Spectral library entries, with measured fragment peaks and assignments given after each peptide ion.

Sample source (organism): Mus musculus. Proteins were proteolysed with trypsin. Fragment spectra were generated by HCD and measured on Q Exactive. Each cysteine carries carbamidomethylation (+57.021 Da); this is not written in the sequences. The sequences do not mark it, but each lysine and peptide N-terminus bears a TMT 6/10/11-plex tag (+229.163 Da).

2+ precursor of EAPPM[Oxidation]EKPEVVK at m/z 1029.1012
(165.559,84) (209.041,67) (230.170,1000)(cleaved tag) (282.089,79)
(331.218,462)(a(1)) (359.214,824)(b(1)) (376.276,694)(y(1)) (386.262,77)
(402.256,164)(a(2)) (423.675,78) (430.250,711)(b(2)) (475.343,244)(y(2))
(527.303,127)(b(3)) (574.414,83)(y(3)) (591.979,77) (594.936,89)
(643.909,94)(y(7) 2+) (734.456,102) (782.479,734) (800.508,529)(y(5))
(818.496,97) (997.104,491)(precursor-CH4SO 2+) (997.602,755)(precursor-CH4SO 2+ 13C) (1013.243,92)
(1472.141,88) (1563.949,263)(y(10)-CH4SO) (1864.920,85) (1959.065,82)
Probability: 99%